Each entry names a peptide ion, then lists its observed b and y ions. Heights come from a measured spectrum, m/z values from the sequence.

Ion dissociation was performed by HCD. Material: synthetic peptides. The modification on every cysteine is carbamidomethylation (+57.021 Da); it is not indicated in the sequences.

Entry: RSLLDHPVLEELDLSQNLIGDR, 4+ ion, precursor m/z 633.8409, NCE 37
175.119(48) <y1>
347.167(53) <y3>
361.701(18) <b6^2>
410.227(10) <b7^2>
459.761(47) <b8^2>
460.251(67) <y4>
516.303(28) <b9^2>
573.336(29) <y5>
580.825(46) <b10^2>
585.336(37) <b5>
645.346(79) <b11^2>
687.378(42) <y6>
701.888(22) <b12^2>
722.394(59) <b6>
759.402(100) <b13^2>
815.437(19) <y7>
902.469(20) <y8>
918.516(9) <b8>
1031.600(9) <b9>
1160.642(8) <b10>

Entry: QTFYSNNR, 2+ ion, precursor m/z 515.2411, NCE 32
175.119(7) <y1>
230.114(11) <b2>
289.162(5) <y2>
327.154(4) <y5^2>
377.182(2) <b3>
400.688(1) <y6^2>
403.205(17) <y3>
490.237(100) <y4>
653.300(83) <y5>
800.369(89) <y6>
855.363(1) <b7>
901.416(14) <y7>

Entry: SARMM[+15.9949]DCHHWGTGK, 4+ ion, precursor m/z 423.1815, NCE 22
147.113(7) <y1>
158.092(4) <b3^2>
159.076(17) <b2>
204.134(4) <y2>
223.613(2) <b4^2>
274.645(10) <y5^2>
297.130(3) <b5^2>
305.182(4) <y3>
315.178(9) <b3>
328.149(41) <y8^3>
343.174(17) <y6^2>
354.644(5) <b6^2>
362.203(18) <y4>
366.491(1) <y9^3>
381.481(8) <b9^3>
411.704(17) <y7^2>
415.503(2) <y10^3>
443.508(6) <b10^3>
446.218(5) <b4>
459.183(3) <y11^3>
462.515(7) <b11^3>
491.719(20) <y8^2>
496.197(2) <b12^3>
503.189(6) <b8^2>
511.217(100) <y12^3>
515.204(12) <b13^3>
534.896(97) <y13^3>
548.283(17) <y5>
571.718(24) <b9^2>
622.750(8) <y10^2>
664.758(2) <b10^2>
685.342(3) <y6>
688.271(4) <y11^2>
693.268(3) <b11^2>
708.280(13) <b6>
868.311(1) <b7>
1005.370(2) <b8>

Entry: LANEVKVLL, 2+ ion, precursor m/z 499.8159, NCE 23
132.102(66) <y1>
185.128(100) <b2>
245.186(35) <y2>
299.171(18) <b3>
344.254(3) <y3>
350.734(1) <y6^2>
377.727(10) <b7^2>
407.755(52) <y7^2>
428.214(21) <b4>
434.269(22) <b8^2>
443.274(9) <y8^2>
472.349(27) <y4>
527.282(17) <b5>
571.418(44) <y5>
655.377(6) <b6>
700.460(19) <y6>
754.446(54) <b7>
814.503(82) <y7>
867.530(43) <b8>
885.540(26) <y8>

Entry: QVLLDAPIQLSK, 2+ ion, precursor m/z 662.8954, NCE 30
147.113(34) <y1>
228.134(73) <b2>
234.145(19) <y2>
341.218(54) <b3>
347.229(15) <y3>
475.287(19) <y4>
640.366(7) <b6>
685.424(67) <y6>
756.461(60) <y7>
871.488(100) <y8>
984.572(66) <y9>
1097.656(75) <y10>

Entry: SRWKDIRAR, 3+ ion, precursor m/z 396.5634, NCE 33
175.119(20) <y1>
244.140(4) <b2>
246.156(6) <y2>
258.174(100) <y4^2>
337.174(1) <b5^2>
430.220(2) <b3>
472.775(3) <y7^2>
558.315(3) <b4>
673.342(27) <b5>

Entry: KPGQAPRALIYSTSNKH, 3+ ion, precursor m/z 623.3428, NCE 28
156.077(100) <y1>
226.155(8) <b2>
283.176(1) <b3>
284.172(3) <y2>
337.167(1) <y6^2>
368.217(1) <b7^2>
398.215(1) <y3>
418.698(2) <y7^2>
460.277(1) <b9^2>
482.272(2) <b5>
485.247(1) <y4>
516.819(4) <b10^2>
586.294(1) <y5>
598.351(4) <b11^2>
641.867(3) <b12^2>
673.326(3) <y6>
692.391(4) <b13^2>
693.878(2) <y12^2>
729.397(3) <y13^2>
735.907(6) <b14^2>
792.928(17) <b15^2>
793.426(17) <y14^2>
821.937(14) <y15^2>
836.390(3) <y7>
856.976(65) <b16^2>
870.463(45) <y16^2>
1032.631(2) <b10>
1195.695(2) <b11>
1383.774(1) <b13>
1457.786(1) <y13>
1470.806(1) <b14>
1584.849(3) <b15>
1585.844(1) <y14>

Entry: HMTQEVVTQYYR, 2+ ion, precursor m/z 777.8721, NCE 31
175.119(8) <y1>
269.107(100) <b2>
338.182(3) <y2>
363.666(1) <b6^2>
370.154(8) <b3>
413.200(1) <b7^2>
463.724(1) <b8^2>
498.213(3) <b4>
501.246(4) <y3>
593.299(1) <y9^2>
627.255(6) <b5>
629.304(4) <y4>
643.822(1) <y10^2>
726.324(5) <b6>
730.352(11) <y5>
825.392(2) <b7>
829.420(13) <y6>
926.440(1) <b8>
928.489(13) <y7>
1054.499(1) <b9>
1057.531(12) <y8>
1185.590(13) <y9>
1217.562(1) <b10>
1286.638(52) <y10>
1380.625(1) <b11>
1417.678(16) <y11>

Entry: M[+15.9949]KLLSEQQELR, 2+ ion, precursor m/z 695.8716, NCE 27
175.119(11) <y1>
276.138(59) <b2>
288.203(17) <y2>
389.222(70) <b3>
417.246(5) <y3>
445.222(1) <y7^2>
501.764(1) <y8^2>
502.306(29) <b4>
545.304(8) <y4>
558.306(1) <y9^2>
589.338(6) <b5>
622.354(10) <y10^2>
673.363(19) <y5>
718.380(5) <b6>
802.405(20) <y6>
846.439(3) <b7>
889.437(90) <y7>
974.498(2) <b8>
1002.521(100) <y8>
1103.540(5) <b9>
1115.605(74) <y9>
1216.624(3) <b10>
1243.700(4) <y10>

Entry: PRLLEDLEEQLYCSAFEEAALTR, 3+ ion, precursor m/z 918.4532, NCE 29
175.119(39) <y1>
276.167(20) <y2>
389.251(23) <y3>
460.288(24) <y4>
483.766(10) <b8^2>
531.325(32) <y5>
548.288(15) <b9^2>
609.372(14) <b5>
612.317(100) <b10^2>
660.367(43) <y6>
668.859(37) <b11^2>
724.399(41) <b6>
789.410(68) <y7>
837.483(26) <b7>
936.479(93) <y8>
966.525(51) <b8>
1007.516(44) <y9>
1094.548(80) <y10>
1095.568(96) <b9>
1223.627(38) <b10>
1254.578(71) <y11>
1336.711(35) <b11>
1417.642(44) <y12>

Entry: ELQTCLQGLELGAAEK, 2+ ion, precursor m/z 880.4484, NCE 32
147.113(12) <y1>
243.134(12) <b2>
276.155(13) <y2>
347.193(25) <y3>
371.193(24) <b3>
418.230(14) <y4>
472.240(6) <b4>
475.251(52) <y5>
588.335(46) <y6>
632.271(5) <b5>
717.378(45) <y7>
830.462(16) <y8>
887.483(100) <y9>
1015.542(45) <y10>
1043.519(22) <b9>
1128.626(37) <y11>
1172.562(5) <b10>
1288.657(40) <y12>
1389.704(45) <y13>